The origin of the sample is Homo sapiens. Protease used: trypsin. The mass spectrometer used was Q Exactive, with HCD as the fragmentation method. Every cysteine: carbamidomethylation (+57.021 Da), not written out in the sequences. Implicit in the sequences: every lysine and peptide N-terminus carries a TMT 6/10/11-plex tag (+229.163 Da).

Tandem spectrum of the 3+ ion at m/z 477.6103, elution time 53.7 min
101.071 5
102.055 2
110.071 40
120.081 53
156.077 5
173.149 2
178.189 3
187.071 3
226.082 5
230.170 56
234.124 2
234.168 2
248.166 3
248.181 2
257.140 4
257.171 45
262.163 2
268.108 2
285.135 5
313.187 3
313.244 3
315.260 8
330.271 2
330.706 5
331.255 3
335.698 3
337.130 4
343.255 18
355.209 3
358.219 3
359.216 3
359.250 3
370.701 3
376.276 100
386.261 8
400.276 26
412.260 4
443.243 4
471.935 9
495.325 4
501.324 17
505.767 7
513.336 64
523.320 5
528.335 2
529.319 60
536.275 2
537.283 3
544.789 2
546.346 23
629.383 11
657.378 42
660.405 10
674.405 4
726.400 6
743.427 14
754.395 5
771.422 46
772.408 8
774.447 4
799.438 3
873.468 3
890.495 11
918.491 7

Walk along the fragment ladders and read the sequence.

At charge 3+, a precursor m/z of 477.6103 gives a neutral mass of 1429.809 Da.

We read the y series from the C-terminus, starting from water plus a proton (19.018):
y1 376.276: +357.258 = K(+229.16)
y2 513.336: +137.060 = H
y3 660.405: +147.069 = F
y4 774.447: +114.042 = N
The gap from the last y ion to the whole peptide (MH+) is 656.37, which corresponds to a stretch that the mass alone does not identify

b ladder, read from the N-terminal end, beginning with a proton (1.007):
b1 343.255: +342.248 = L/I with the terminal +229.16
b2 400.276: +57.021 = G
b3 529.319: +129.043 = E
b4 657.378: +128.059 = Q
b5 771.422: +114.044 = N
b6 918.491: +147.069 = F
Remainder from the last b ion to MH+ minus water: 494.31 = a gap consistent with H + K(+229.16)

The sequence assigned to this spectrum is LGEQNFHK, and its computed mass is 1429.808 Da. These steps cannot tell L from I.

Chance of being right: 0.99
Peak labels:
immonium Q 101.071
immonium E 102.055
immonium H 110.071
immonium F 120.081
int GE 187.071
intact tag 230.170
int FH-CO 257.140
y2++ 257.171
int FH 285.135
a1+ 315.260
y3++ 330.706
b1+ 343.255
y1-NH3+ 359.250
y1+ 376.276
b2+ 400.276
y5-NH3++ 443.243
precursor-NH3+++ 471.935
y2-H2O+ 495.325
a3+ 501.324
y2+ 513.336
b3+ 529.319
y7-NH3++ 536.275
y7++ 544.789
a4+ 629.383
b4+ 657.378
y3+ 660.405
a5+ 743.427
b5-NH3+ 754.395
b5+ 771.422
y4+ 774.447
a6+ 890.495
b6+ 918.491